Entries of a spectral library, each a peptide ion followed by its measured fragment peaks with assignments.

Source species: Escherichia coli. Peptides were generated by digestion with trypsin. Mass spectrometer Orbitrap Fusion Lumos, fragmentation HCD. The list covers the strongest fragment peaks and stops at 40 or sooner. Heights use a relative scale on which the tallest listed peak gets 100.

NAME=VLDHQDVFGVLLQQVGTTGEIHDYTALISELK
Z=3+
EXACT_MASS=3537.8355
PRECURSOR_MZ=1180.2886
m/e | Rel. Int. | assignment
178.284 | 24.9 | 
178.289 | 100.0 | 
242.187 | 16.5 | y2-H2O
260.197 | 17.6 | y2
465.247 | 15.1 | b4
476.273 | 34.9 | y4
593.306 | 20.0 | b5
708.333 | 38.1 | b6
796.929 | 18.5 | b14^2+
807.402 | 45.0 | b7
846.461 | 16.3 | b15^2+
924.475 | 38.7 | y17^2+
954.470 | 36.2 | b8
974.009 | 16.2 | y18^2+
1011.492 | 28.8 | b9
1037.589 | 15.3 | y9
1038.040 | 18.1 | y19^2+
1058.594 | 60.0 | 
1071.228 | 26.0 | y29^3+
1108.578 | 27.7 | 
1110.560 | 67.1 | b10
1152.617 | 33.4 | y10
1158.610 | 30.6 | y21^2+
1174.286 | 55.2 | precursor-H2O^3+
1215.154 | 39.1 | y22^2+
1216.592 | 22.8 | 
1223.646 | 52.4 | b11
1232.579 | 33.8 | 
1289.677 | 47.7 | y11
1293.198 | 31.3 | y24^2+
1336.730 | 38.4 | b12
1366.730 | 44.3 | y25^2+
1464.786 | 17.5 | b13
1473.778 | 20.0 | y27^2+
1475.755 | 19.6 | b27^2+
1532.297 | 17.1 | b28^2+
1537.808 | 19.9 | y28^2+
1588.825 | 30.5 | y14
1847.943 | 44.7 | y17
1947.010 | 19.8 | y18
How sure: secure

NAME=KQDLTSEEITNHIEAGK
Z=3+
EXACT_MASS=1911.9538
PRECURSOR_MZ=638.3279
m/e | Rel. Int. | assignment
178.285 | 38.5 | 
178.290 | 14.2 | 
204.135 | 24.2 | y2
240.135 | 15.9 | b2-NH3
257.161 | 10.2 | b2
275.172 | 44.3 | y3
372.189 | 12.0 | b3
404.215 | 29.0 | y4
435.229 | 26.1 | y8^2+
491.771 | 27.4 | y9^2+
517.300 | 21.5 | y5
556.292 | 11.8 | y10^2+
626.649 | 11.5 | 
626.981 | 21.6 | 
632.324 | 28.3 | precursor-H2O^3+
632.652 | 100.0 | precursor-NH3^3+
654.359 | 22.3 | y6
664.330 | 13.7 | y12^2+
698.841 | 22.2 | b12^2+
714.854 | 17.8 | y13^2+
745.338 | 17.5 | 
755.385 | 9.8 | b13^2+
768.402 | 26.3 | y7
771.396 | 13.8 | y14^2+
802.396 | 21.9 | b7
819.906 | 25.5 | b14^2+
820.406 | 31.8 | b14^2+ M+1
828.910 | 44.5 | y15^2+
855.424 | 11.6 | b15^2+
855.925 | 15.1 | b15^2+ M+1
869.449 | 71.1 | y8
883.933 | 28.5 | b16^2+
884.430 | 50.7 | y16-NH3^2+
892.939 | 53.5 | y16^2+
931.439 | 65.5 | b8
982.533 | 22.3 | y9
1044.524 | 17.7 | b9
1111.576 | 15.0 | y10
1259.614 | 12.4 | b11
1327.652 | 12.8 | y12
How sure: secure

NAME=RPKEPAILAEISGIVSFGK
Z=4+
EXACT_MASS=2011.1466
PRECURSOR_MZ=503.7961
m/e | Rel. Int. | assignment
178.286 | 10.1 | 
204.135 | 9.5 | y2
269.156 | 12.4 | y5^2+
299.063 | 13.4 | 
325.698 | 9.0 | y6^2+
351.204 | 13.1 | y3
396.741 | 5.5 | b7^2+
397.725 | 13.8 | y8^2+
416.038 | 10.8 | 
429.920 | 14.0 | 
435.924 | 15.7 | b12^3+
438.236 | 45.9 | y4
448.927 | 6.4 | 
449.262 | 7.3 | 
453.284 | 6.9 | b8^2+
474.804 | 5.5 | 
488.802 | 18.4 | b9^2+
496.781 | 9.2 | 
499.293 | 9.6 | precursor-H2O^4+
499.543 | 7.8 | precursor-NH3^4+
517.805 | 5.0 | 
537.305 | 98.3 | y5
539.326 | 8.1 | 
553.324 | 100.0 | b10^2+
595.868 | 6.2 | 
609.866 | 38.9 | b11^2+
616.345 | 4.4 | 
644.377 | 5.8 | b12-H2O^2+
650.389 | 13.3 | y6
653.382 | 12.6 | b12^2+
672.887 | 25.0 | b13-H2O^2+
681.892 | 44.5 | b13^2+
707.411 | 48.1 | y7
738.435 | 18.0 | b14^2+
776.432 | 4.5 | y8-H2O
792.475 | 4.5 | b7
794.443 | 40.9 | y8
863.511 | 5.5 | 
992.555 | 9.1 | 
1105.639 | 12.0 | b10
How sure: secure

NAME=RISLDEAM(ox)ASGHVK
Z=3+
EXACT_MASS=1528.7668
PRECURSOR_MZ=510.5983
m/e | Rel. Int. | assignment
157.134 | 12.3 | 
178.284 | 17.1 | 
178.289 | 45.9 | 
218.151 | 7.5 | 
242.187 | 30.5 | 
244.166 | 23.6 | 
249.161 | 35.2 | 
304.164 | 9.8 | 
319.170 | 19.4 | 
328.175 | 10.7 | 
341.189 | 11.4 | y7-CH4SO^2+
357.694 | 9.2 | b6^2+
373.188 | 16.7 | y7^2+
393.213 | 8.5 | b7^2+
427.736 | 43.3 | 
431.226 | 100.0 | 
466.731 | 14.1 | b8^2+
469.257 | 15.6 | 
470.311 | 9.1 | b4
489.266 | 49.6 | precursor-CH4SO^3+
501.761 | 7.6 | 
504.592 | 12.9 | precursor-H2O^3+
505.746 | 9.5 | 
527.296 | 31.0 | y5
577.781 | 9.7 | 
585.338 | 25.5 | b5
598.333 | 43.0 | y6
617.805 | 16.5 | 
622.318 | 24.9 | 
636.314 | 7.5 | 
642.805 | 11.6 | b12^2+
643.307 | 14.2 | b12^2+ M+1
659.356 | 28.2 | 
676.294 | 9.2 | 
681.370 | 8.0 | y7-CH4SO
714.381 | 49.8 | b6
745.370 | 13.3 | y7
760.405 | 14.0 | 
785.418 | 45.2 | b7
816.407 | 9.6 | y8
How sure: secure